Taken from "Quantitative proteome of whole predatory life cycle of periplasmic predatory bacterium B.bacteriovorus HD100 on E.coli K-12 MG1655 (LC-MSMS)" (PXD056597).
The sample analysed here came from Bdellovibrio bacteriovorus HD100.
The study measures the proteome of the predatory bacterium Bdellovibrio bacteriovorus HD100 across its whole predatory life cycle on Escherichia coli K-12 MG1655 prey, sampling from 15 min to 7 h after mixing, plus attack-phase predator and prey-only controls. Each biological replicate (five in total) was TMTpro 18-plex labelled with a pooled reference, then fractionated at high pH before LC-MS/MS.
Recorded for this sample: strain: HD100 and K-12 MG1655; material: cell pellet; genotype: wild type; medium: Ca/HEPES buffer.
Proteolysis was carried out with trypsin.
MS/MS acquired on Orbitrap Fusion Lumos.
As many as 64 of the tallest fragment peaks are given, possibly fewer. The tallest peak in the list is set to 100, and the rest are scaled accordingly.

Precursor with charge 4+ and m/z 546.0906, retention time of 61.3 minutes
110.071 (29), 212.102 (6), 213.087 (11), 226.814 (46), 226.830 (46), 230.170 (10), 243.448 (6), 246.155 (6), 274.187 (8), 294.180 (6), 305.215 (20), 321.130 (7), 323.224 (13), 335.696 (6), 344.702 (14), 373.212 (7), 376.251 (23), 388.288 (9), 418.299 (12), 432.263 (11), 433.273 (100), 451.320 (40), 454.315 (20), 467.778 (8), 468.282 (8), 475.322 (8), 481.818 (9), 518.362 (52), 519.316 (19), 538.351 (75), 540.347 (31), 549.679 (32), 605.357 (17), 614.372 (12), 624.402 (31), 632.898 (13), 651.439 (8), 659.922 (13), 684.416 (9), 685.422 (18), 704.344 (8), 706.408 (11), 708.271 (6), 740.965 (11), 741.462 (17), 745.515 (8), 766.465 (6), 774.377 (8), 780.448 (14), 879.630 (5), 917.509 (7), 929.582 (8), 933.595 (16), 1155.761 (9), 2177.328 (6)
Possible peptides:
1. (tmtpro)-K(tmtpro)GLPTAAAPDLSK(tmtpro), 99%
Elemental formula: C80[13C]21H172N18[15N]6O27; Calculated monoisotopic mass: 2180.3350 Da; Precursor error: -0.8 ppm; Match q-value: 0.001; Precursor neutral mass: 2180.333 Da
Interpreted peaks:
mz,ion
451.320,y1
538.351,y2
651.439,y3
766.465,y4
432.263,y5++
467.778,y6++
454.315,b3++
624.402,b7++
659.922,b8++
879.630,a3
305.215,tag ion
468.282,y6++ 13C